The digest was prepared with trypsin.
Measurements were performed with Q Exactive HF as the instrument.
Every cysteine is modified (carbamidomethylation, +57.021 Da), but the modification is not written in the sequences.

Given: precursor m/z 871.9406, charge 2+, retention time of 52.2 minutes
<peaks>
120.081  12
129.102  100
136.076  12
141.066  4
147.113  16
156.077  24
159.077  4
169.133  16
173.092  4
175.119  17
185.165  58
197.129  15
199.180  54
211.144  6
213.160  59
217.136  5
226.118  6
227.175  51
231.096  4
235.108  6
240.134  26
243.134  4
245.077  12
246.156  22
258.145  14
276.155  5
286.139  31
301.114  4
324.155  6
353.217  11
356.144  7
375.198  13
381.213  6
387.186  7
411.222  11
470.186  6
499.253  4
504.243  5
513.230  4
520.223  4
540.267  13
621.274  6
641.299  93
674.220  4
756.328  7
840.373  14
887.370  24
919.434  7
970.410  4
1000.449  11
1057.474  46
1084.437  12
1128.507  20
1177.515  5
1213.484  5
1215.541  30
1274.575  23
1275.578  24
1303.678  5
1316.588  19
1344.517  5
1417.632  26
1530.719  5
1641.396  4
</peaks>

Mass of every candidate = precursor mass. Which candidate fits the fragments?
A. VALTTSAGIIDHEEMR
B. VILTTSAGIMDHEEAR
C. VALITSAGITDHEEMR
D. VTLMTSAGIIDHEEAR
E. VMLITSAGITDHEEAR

B (VILTTSAGIMDHEEAR). The matched b and y ions number 1 for A, 15 for B, 1 for C, 6 for D and 6 for E.

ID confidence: near certain
Marked peaks: internal SA-18 = 141.066; internal SA = 159.077; y1 = 175.119; a2 = 185.165; internal IL-28 = 199.180; b2 = 213.160; internal IL = 227.175; y2 = 246.156; y3 = 375.198; y4 = 504.243; y5 = 641.299; y6 = 756.328; y7 = 887.370; y8 = 1000.449; y9 = 1057.474; y10 = 1128.507; y11 = 1215.541; y12 = 1316.588; y13 = 1417.632; y14 = 1530.719